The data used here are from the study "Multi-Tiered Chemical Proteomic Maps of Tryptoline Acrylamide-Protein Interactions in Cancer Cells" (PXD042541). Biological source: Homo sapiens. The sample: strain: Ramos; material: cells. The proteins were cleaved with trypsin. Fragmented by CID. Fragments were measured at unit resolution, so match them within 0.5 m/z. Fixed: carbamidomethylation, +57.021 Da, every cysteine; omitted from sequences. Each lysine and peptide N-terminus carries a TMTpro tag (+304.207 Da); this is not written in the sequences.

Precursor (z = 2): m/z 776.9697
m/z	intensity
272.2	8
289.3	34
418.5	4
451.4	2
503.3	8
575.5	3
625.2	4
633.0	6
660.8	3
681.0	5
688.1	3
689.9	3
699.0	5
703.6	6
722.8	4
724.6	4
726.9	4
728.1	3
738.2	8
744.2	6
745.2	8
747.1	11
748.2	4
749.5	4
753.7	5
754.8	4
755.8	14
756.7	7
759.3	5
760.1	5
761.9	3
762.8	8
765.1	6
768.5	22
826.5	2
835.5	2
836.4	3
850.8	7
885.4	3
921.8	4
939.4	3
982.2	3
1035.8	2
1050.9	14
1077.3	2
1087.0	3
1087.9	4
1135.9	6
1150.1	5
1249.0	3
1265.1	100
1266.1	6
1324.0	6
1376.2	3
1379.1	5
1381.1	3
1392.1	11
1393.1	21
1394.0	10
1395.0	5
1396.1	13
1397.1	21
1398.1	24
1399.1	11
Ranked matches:
1) LKAEVDNR | confident, 99%
Modified residues: only the fixed ones
Elemental formula: C55[13C]14H119N15[15N]4O20
Monoisotopic mass: 1551.9230 Da
Explained intensity: 43%
Cleavages seen: 7 of 7
Observed mass: 1551.925 Da
Order not fixed by the main ion series: none
Peak identities:
272.2	8	y2-NH3
289.3	34	y2
418.5	4	b1
451.4	2	n/a
503.3	8	y4
575.5	3	n/a
625.2	4	n/a
633.0	6	n/a
660.8	3	n/a
681.0	5	n/a
688.1	3	n/a
689.9	3	n/a
699.0	5	n/a
703.6	6	y6
722.8	4	n/a
724.6	4	n/a
726.9	4	n/a
728.1	3	n/a
738.2	8	n/a
744.2	6	n/a
745.2	8	n/a
747.1	11	n/a
748.2	4	n/a
749.5	4	n/a
753.7	5	n/a
754.8	4	n/a
755.8	14	n/a
756.7	7	n/a
759.3	5	n/a
760.1	5	n/a
761.9	3	n/a
762.8	8	n/a
765.1	6	n/a
768.5	22	p-H2O(2+)
826.5	2	n/a
835.5	2	n/a
836.4	3	n/a
850.8	7	b2
885.4	3	n/a
921.8	4	b3
939.4	3	n/a
982.2	3	n/a
1035.8	2	n/a
1050.9	14	b4
1077.3	2	n/a
1087.0	3	n/a
1087.9	4	n/a
1135.9	6	y7
1150.1	5	b5
1249.0	3	n/a
1265.1	100	b6
1266.1	6	b6+i
1324.0	6	n/a
1376.2	3	n/a
1379.1	5	b7
1381.1	3	n/a
1392.1	11	n/a
1393.1	21	n/a
1394.0	10	n/a
1395.0	5	n/a
1396.1	13	n/a
1397.1	21	n/a
1398.1	24	n/a
1399.1	11	n/a